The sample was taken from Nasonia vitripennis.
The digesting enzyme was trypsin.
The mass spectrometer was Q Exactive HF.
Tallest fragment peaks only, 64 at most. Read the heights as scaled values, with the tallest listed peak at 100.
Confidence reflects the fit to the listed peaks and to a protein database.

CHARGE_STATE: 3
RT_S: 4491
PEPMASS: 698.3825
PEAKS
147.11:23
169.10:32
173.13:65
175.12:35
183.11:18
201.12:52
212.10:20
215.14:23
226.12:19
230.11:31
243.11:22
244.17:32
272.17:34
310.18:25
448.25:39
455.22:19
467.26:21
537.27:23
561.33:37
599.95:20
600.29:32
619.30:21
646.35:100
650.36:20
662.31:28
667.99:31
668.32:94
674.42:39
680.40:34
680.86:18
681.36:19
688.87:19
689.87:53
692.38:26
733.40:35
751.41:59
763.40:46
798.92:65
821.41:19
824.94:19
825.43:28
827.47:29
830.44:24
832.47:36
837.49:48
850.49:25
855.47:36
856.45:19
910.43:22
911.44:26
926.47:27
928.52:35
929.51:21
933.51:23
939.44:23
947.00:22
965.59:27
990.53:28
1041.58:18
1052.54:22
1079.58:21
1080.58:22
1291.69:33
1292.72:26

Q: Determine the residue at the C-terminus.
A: Lysine, i.e. K.

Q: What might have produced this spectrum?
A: ISSEVQHTGILTFGTLVYK, probability 0.99

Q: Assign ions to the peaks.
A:
mz,ion
147.11,y1
173.13,a2
183.11,b2-H2O
201.12,b2
310.18,y2
680.40,y6
692.38,prec-H2O 3+
827.47,y7
928.52,y8
939.44,b9
947.00,y17 2+
990.53,y18 2+
1041.58,y9
1052.54,b10

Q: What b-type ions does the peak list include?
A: b2, b9 and b10.

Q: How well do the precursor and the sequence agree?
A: Expected m/z 698.3808; deviation +2.5 ppm.

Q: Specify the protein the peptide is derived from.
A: Vitellogenin domain-containing protein (A0A7M7G105), residues 451 to 469; the same sequence is also encoded elsewhere (other genes: 1).